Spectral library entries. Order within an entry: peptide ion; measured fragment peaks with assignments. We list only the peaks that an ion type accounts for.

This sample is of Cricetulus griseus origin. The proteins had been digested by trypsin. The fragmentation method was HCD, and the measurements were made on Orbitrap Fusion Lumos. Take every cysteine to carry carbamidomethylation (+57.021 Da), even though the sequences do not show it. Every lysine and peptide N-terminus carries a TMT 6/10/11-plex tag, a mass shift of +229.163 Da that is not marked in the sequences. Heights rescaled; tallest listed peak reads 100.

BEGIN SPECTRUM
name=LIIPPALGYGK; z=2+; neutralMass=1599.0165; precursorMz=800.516
peak_mz & Relative intensity & Ion \\
230.170 & 64 & cleaved tag \\
315.259 & 21 & a1 \\
343.255 & 79 & b1 \\
376.276 & 15 & y1 \\
428.344 & 10 & a2 \\
433.297 & 16 & y2 \\
456.338 & 100 & b2 \\
516.309 & 17 & y8 2+ \\
541.428 & 10 & a3 \\
569.423 & 43 & b3 \\
596.360 & 8 & y3 \\
653.383 & 30 & y4 \\
766.466 & 16 & y5 \\
837.504 & 7 & y6 \\
934.557 & 38 & y7 \\
1031.609 & 91 & y8 \\
1144.694 & 11 & y9 \\
END SPECTRUM
Confidence in the match: very strong, 99%

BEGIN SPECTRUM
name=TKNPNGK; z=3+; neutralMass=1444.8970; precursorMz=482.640
peak_mz & Relative intensity & Ion \\
230.170 & 100 & cleaved tag \\
331.218 & 11 & b1 \\
344.743 & 12 & b2 2+ \\
376.277 & 11 & y1 \\
401.763 & 19 & b3 2+ \\
433.297 & 22 & y2 \\
476.965 & 25 & precursor-NH3 3+ \\
507.311 & 11 & b5 2+ \\
547.340 & 15 & y3 \\
644.393 & 84 & y4 \\
758.435 & 12 & y5 \\
END SPECTRUM
Confidence in the match: very strong, 99%

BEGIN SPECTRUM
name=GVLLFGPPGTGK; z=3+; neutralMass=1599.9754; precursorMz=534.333
peak_mz & Relative intensity & Ion \\
120.081 & 38 & F immonium \\
155.082 & 9 & internal GP \\
195.113 & 2 & internal PP \\
205.097 & 2 & internal FG \\
230.170 & 22 & cleaved tag \\
252.134 & 4 & internal GPP \\
287.181 & 3 & y4-H2O 2+ \\
287.192 & 9 & b1 \\
335.708 & 15 & y5-H2O 2+ \\
344.714 & 17 & y5 2+ \\
358.266 & 15 & a2 \\
376.276 & 10 & y1 \\
384.235 & 5 & y6-H2O 2+ \\
386.261 & 36 & b2 \\
393.240 & 24 & y6 2+ \\
433.297 & 29 & y2 \\
471.349 & 10 & a3 \\
499.345 & 83 & b3 \\
516.335 & 3 & y3-H2O \\
573.356 & 7 & y4-H2O \\
584.434 & 13 & a4 \\
591.367 & 36 & y4 \\
612.429 & 100 & b4 \\
670.409 & 15 & y5-H2O \\
688.419 & 93 & y5 \\
731.502 & 9 & a5 \\
759.497 & 27 & b5 \\
785.472 & 5 & y6 \\
788.524 & 3 & a6 \\
816.519 & 55 & b6 \\
842.493 & 3 & y7 \\
END SPECTRUM
Confidence in the match: very strong, 99%

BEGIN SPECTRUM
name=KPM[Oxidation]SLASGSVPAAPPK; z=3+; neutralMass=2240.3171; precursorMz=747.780
peak_mz & Relative intensity & Ion \\
141.102 & 10 & internal PA-CO \\
169.097 & 21 & internal PA \\
230.170 & 31 & cleaved tag \\
240.135 & 14 & internal PAA \\
285.695 & 29 & y3 2+ \\
376.277 & 50 & y1 \\
473.329 & 54 & y2 \\
516.321 & 8 & b5 2+ \\
551.839 & 11 & b6 2+ \\
559.434 & 7 & a1 \\
570.382 & 100 & y3 \\
587.429 & 28 & b1 \\
595.355 & 9 & b7 2+ \\
623.866 & 16 & b8 2+ \\
641.419 & 23 & y4 \\
653.385 & 13 & y12-H2O 2+ \\
658.377 & 20 & b9-H2O 2+ \\
667.382 & 27 & b9 2+ \\
707.911 & 6 & b10-H2O 2+ \\
712.456 & 8 & y5 \\
809.509 & 34 & y6 \\
1269.758 & 10 & b9-CH4SO \\
END SPECTRUM
Confidence in the match: very strong, 99%

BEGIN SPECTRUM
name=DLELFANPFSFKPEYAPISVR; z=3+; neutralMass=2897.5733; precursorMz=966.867
peak_mz & Relative intensity & Ion \\
120.081 & 28 & F immonium \\
158.093 & 7 & y1-NH3 \\
175.119 & 28 & y1 \\
211.144 & 7 & internal PI \\
230.170 & 100 & cleaved tag \\
243.134 & 7 & internal LE \\
344.194 & 7 & y3-NH3 \\
345.198 & 48 & b1 \\
430.286 & 13 & a2 \\
458.281 & 22 & b2 \\
554.331 & 7 & y5-NH3 \\
559.330 & 16 & a3 \\
571.357 & 13 & y5 \\
587.325 & 79 & b3 \\
642.394 & 9 & y6 \\
672.414 & 8 & a4 \\
700.408 & 58 & b4 \\
805.458 & 12 & y7 \\
819.480 & 11 & a5 \\
836.488 & 8 & internal PFSFK \\
847.477 & 35 & b5 \\
918.514 & 31 & b6 \\
1004.566 & 8 & a7 \\
1031.553 & 49 & y9 \\
1032.556 & 81 & b7 \\
1868.034 & 10 & b12 \\
1869.043 & 12 & b12 isotope \\
END SPECTRUM
Confidence in the match: very strong, 99%

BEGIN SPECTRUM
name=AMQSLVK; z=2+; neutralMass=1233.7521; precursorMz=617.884
peak_mz & Relative intensity & Ion \\
230.170 & 100 & cleaved tag \\
273.213 & 24 & a1 \\
301.208 & 45 & b1 \\
376.277 & 60 & y1 \\
404.253 & 10 & a2 \\
432.248 & 27 & b2 \\
475.344 & 30 & y2 \\
532.312 & 12 & a3 \\
560.307 & 30 & b3 \\
588.429 & 17 & y3 \\
609.370 & 9 & precursor-NH3 2+ \\
629.328 & 6 & b4-H2O \\
647.339 & 42 & b4 \\
675.461 & 31 & y4 \\
732.428 & 16 & a5 \\
742.413 & 10 & b5-H2O \\
760.423 & 45 & b5 \\
786.492 & 9 & y5-NH3 \\
803.519 & 18 & y5 \\
831.496 & 5 & a6 \\
859.491 & 33 & b6 \\
934.560 & 26 & y6 \\
END SPECTRUM
Confidence in the match: very strong, 99%